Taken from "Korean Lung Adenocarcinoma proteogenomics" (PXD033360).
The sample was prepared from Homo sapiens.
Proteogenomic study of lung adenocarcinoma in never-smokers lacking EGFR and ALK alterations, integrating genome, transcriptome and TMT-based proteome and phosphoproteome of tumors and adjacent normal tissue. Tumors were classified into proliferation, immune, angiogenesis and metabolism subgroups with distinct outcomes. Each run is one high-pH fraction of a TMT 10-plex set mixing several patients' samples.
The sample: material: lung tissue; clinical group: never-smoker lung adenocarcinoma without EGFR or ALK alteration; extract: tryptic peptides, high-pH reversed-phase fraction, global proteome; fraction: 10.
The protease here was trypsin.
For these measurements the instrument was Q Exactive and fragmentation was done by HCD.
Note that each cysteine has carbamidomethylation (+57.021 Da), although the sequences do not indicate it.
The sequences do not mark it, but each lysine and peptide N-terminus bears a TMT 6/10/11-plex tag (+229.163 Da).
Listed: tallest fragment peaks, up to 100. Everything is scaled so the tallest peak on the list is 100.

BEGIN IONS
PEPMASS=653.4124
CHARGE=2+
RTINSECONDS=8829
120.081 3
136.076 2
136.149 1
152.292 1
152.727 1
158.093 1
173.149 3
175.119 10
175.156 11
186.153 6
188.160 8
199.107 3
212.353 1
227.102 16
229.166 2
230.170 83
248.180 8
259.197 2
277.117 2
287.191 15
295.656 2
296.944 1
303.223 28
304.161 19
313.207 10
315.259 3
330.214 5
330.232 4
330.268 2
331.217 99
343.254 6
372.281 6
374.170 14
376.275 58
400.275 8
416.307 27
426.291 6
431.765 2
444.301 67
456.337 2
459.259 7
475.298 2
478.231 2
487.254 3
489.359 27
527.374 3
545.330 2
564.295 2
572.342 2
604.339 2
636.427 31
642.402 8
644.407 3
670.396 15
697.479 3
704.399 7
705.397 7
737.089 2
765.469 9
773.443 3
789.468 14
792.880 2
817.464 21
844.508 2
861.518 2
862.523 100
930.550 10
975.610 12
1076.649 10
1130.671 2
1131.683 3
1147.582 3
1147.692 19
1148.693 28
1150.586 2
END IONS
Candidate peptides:
* TLPEFIK - secure, 99%
Formula: C57[13C]8H106N10[15N]2O15
Precursor mass error: -0.6 ppm
Share of listed intensity explained: 72%
Cleavages seen: 6 of 6
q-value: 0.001
Protein's organism: Homo sapiens
Precursor neutral mass: 1304.810 Da
Order not fixed by the main ion series: none
Peaks accounted for: y1+ (376.275), y2+ (489.359), y3+ (636.427), y4+ (765.469), y5+ (862.523), y5++ (431.765), y6+ (975.610), b1+ (331.217), b2+ (444.301), b4+ (670.396), b5+ (817.464), b6+ (930.550), y5-H2O+ (844.508), b2-H2O+ (426.291), a1+ (303.223), a2+ (416.307), a4+ (642.402), a5+ (789.468), parent-H2O++ (644.407), int. PE-CO (199.107), int. PE (227.102), int. EF (277.117), int. PEF (374.170), int. LPEF (487.254), imm(F) (120.081), tag ion (230.170)